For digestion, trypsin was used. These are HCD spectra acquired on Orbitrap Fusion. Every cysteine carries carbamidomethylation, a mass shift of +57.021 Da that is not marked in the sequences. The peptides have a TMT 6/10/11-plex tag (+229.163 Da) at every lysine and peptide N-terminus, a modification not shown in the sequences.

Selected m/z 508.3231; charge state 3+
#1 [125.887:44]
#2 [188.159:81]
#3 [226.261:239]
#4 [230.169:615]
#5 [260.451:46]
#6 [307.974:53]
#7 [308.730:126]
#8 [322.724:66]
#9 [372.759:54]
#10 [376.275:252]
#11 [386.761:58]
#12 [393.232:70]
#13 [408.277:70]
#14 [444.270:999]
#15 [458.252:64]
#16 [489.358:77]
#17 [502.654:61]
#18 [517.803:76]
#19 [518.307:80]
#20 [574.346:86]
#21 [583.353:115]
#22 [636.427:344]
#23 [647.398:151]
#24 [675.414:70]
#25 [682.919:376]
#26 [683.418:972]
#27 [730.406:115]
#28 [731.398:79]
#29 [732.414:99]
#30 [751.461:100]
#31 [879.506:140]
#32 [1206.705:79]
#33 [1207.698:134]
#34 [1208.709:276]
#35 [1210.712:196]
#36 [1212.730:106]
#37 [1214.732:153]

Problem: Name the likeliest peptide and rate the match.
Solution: GKQDFLK (99%)

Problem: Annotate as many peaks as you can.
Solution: 230.17 [whole tag], 322.72 [b2^2], 376.28 [y1], 386.76 [b3^2], 444.27 [b4^2], 489.36 [y2], 517.80 [b5^2], 518.31 [b5^2 M+1], 574.35 [b6^2], 636.43 [y3], 751.46 [y4], 879.51 [y5]

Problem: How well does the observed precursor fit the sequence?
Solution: Computed m/z 508.3235, giving -0.8 ppm error.

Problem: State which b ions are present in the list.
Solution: b2, b3, b4, b5 and b6.

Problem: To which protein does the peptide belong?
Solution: RANBP2-like and GRIP domain-containing protein 1 (RGPD1, P0DJD0), residues 356 to 362; number of other genes with the same peptide: 6.